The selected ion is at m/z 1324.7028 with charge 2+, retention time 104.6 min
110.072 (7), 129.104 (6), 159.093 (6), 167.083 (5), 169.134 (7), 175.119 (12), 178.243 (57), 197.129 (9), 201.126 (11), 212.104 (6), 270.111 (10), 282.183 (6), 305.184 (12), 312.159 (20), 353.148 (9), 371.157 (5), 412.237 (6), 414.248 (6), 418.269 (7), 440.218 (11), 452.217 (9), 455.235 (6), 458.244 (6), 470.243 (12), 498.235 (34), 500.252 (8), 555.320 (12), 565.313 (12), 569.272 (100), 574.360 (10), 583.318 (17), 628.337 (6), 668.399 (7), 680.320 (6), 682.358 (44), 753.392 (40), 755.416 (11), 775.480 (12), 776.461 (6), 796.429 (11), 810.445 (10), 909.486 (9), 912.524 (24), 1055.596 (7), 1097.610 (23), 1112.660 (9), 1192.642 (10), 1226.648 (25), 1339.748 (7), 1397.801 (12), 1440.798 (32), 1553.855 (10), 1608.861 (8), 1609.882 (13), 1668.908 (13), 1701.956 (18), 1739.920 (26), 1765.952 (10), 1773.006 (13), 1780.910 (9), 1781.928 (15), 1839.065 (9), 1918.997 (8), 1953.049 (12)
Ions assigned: 175.119 -> y1 +R; 912.524 -> y9; 1097.610 -> y11 +GQ; 1226.648 -> y12 +E; 1339.748 -> y13 +I; 1440.798 -> y14 +T; 1553.855 -> y15 +I; 1668.908 -> y16 +D; 1739.920 -> y17 +A; 1953.049 -> y19 +NV; 583.318 -> b6; 810.445 -> b8 +LN; 909.486 -> b9 +V; 1608.861 -> b16; 628.337 -> y6-NH3; 555.320 -> a6; 270.111 -> PDG internal; 371.157 -> PDGT internal
Proposed peptides:
#1 LPDGTVLNVADITIEGQPVASAAQLR, probability 90%
Monoisotopic mass: 2647.4181 Da | Mass error: -10.2 ppm | Bonds covered: 13 of 25

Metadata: Sample from Moorella thermoacetica ATCC 39073. Recorded for this sample: strain: ATCC 39073. For digestion, trypsin was used. How were the spectra acquired? On Orbitrap Fusion Lumos, using HCD.